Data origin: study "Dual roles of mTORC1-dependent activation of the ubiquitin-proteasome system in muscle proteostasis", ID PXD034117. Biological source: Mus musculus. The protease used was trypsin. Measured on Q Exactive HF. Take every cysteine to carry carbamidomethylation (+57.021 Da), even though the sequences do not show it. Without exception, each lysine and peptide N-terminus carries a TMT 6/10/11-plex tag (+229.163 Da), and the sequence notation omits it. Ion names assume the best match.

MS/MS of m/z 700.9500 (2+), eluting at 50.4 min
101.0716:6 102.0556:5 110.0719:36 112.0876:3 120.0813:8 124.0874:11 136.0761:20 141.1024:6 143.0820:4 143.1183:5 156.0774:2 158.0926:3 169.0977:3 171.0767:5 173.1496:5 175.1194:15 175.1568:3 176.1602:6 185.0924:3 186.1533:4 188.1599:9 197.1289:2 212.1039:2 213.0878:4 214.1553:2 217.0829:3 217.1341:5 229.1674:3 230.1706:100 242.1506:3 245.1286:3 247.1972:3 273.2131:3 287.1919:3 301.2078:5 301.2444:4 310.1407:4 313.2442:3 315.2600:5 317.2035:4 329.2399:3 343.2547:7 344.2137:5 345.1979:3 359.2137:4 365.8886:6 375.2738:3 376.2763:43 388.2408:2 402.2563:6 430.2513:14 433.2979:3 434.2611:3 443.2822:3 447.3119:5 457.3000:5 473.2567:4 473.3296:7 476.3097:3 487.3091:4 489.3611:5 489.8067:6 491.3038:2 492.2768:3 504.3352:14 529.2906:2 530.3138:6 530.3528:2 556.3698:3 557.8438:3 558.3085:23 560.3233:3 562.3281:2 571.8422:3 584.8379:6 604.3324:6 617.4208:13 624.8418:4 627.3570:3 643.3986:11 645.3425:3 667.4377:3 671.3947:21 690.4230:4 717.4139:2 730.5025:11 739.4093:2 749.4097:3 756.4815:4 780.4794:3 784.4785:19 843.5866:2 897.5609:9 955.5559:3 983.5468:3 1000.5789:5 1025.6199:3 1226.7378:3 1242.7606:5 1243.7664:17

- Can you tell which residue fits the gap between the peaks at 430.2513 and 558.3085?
  Taking the difference yields 128.0572, in agreement with glutamine (Q), residue mass 128.0586.

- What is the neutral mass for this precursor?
  The neutral mass is 1399.885 Da, from (m/z − 1.00728) × 2.

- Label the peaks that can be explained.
  376.2763 [y1 +K], 504.3352 [y2 +Q], 617.4208 [y3 +I], 730.5025 [y4 +I], 843.5866 [y5 +L], 359.2137 [b1 +E], 430.2513 [b2 +A], 558.3085 [b3 +Q], 671.3947 [b4 +L], 784.4785 [b5 +I], 897.5609 [b6 +I], 1025.6199 [b7 +Q], 487.3091 [y2-NH3], 402.2563 [a2], 530.3138 [a3], 643.3986 [a4], 756.4815 [a5], 101.0716 [immonium Q], 102.0556 [immonium E], 230.1706 [tag ion]

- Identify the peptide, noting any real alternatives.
  EAQLIIQK
Assignment confidence: 99%